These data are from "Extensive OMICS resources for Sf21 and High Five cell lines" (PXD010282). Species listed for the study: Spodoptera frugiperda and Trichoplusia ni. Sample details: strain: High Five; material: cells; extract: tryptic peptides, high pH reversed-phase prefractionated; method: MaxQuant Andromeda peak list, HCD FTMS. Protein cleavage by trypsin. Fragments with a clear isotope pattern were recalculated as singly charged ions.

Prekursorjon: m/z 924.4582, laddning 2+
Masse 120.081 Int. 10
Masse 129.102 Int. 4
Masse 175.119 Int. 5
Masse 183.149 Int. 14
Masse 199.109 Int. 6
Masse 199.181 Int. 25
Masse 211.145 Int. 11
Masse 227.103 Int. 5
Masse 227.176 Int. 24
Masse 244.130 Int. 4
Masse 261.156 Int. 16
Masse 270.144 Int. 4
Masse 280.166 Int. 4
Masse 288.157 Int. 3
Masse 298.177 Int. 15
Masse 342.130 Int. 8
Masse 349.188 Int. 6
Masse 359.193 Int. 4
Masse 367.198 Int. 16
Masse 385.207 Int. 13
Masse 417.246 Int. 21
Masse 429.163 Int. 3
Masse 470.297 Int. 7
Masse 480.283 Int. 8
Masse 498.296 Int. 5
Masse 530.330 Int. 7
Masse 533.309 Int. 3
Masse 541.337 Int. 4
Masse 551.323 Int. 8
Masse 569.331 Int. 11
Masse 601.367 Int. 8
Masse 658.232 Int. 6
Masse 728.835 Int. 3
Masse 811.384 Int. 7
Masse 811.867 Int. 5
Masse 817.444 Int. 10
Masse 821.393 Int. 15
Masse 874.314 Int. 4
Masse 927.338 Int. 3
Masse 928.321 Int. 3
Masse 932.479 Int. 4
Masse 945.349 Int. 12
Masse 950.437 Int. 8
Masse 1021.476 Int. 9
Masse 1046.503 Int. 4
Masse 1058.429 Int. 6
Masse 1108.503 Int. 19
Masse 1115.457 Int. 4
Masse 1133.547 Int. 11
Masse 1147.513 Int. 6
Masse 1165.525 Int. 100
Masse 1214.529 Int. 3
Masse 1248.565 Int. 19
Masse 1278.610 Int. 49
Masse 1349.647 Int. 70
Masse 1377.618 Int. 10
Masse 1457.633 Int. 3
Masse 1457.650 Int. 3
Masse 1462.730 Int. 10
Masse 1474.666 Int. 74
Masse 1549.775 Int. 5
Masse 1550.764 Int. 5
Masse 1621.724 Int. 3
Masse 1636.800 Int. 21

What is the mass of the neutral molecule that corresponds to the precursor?
The expression (m/z − 1.00728) × 2 evaluates to 1846.902 Da.

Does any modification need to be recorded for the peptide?
Nope.

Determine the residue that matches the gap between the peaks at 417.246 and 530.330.
Peak-to-peak difference 113.084; matches leucine or isoleucine (L/I), residue mass 113.084.

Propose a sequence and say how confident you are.
LLFPEDSNDSEAIGVNK, 0.99

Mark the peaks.
Imm-F = 120.081 | y(1)-H2O = 129.102 | a(2) = 199.181 | b(2) = 227.176 | y(2)-NH3 = 244.130 | y(2) = 261.156 | internal PED = 342.130 | y(4) = 417.246 | internal PEDS = 429.163 | y(5) = 530.330 | y(6) = 601.367 | internal PEDSND = 658.232 | y(14)-H2O 2+ = 728.835 | y(8) = 817.444 | y(9) = 932.479 | y(10) = 1046.503 | y(11) = 1133.547 | y(12) = 1248.565 | y(13) = 1377.618 | y(14)-NH3 = 1457.633 | y(14) = 1474.666 | y(15) = 1621.724

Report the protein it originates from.
Kinesin-related protein 4-like (LOC113502691, A0A7E5WHH8, Trichoplusia ni), residues 1343 to 1359; the same sequence is also encoded elsewhere (other genes: 1).

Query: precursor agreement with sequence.
The deviation from the calculated m/z of 924.4547 is +3.8 ppm.

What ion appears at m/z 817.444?
The annotation at m/z 817.444 is y(8), which stands for the last 8 residues (SEAIGVNK), charge 1+.

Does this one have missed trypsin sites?
It has none.